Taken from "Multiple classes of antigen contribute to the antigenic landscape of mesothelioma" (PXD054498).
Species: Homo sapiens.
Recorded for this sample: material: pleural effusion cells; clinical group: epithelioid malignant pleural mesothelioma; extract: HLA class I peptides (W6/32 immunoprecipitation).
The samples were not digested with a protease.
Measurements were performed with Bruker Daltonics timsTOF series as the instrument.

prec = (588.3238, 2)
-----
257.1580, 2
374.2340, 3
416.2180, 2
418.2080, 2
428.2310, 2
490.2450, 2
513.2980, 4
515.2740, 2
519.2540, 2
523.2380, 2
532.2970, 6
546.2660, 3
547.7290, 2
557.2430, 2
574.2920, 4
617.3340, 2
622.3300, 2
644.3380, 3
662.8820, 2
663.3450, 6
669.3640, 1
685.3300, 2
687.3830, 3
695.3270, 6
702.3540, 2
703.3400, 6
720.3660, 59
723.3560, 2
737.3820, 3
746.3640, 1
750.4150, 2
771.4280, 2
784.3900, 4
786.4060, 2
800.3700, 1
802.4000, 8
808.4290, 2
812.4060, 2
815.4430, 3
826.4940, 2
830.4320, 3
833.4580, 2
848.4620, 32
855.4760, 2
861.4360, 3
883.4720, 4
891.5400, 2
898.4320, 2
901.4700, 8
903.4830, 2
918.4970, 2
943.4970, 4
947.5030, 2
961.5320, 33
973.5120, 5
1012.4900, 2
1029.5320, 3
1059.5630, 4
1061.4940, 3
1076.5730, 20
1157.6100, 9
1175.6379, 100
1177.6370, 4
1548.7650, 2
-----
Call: VDIKGMGTVQK
ID confidence: confident, 99%
PTMs: none
Molecular formula: C50H90N14O16S
Precursor error: -4.2 ppm
Explained intensity: 76%
Cleavages seen: 9 of 10
Protein: Large ribosomal subunit protein eL21 (RPL21, P46778)
Location: 40-50
Order not fixed by the main ion series: G7-T8
Ion assignments:
b5^2 257.1580
y3 374.2340
y8-NH3^2 416.2180
b5 513.2980
b10^2 515.2740
y5 532.2970
b6 644.3380
y6 663.3450
y7-H2O 702.3540
y7-NH3 703.3400
y7 720.3660
b8-H2O 784.3900
b8 802.4000
y8-H2O 830.4320
y8 848.4620
b9-H2O 883.4720
b9 901.4700
y9 961.5320
b10-NH3 1012.4900
b10 1029.5320
y10-NH3 1059.5630
y10 1076.5730
prec 1175.6379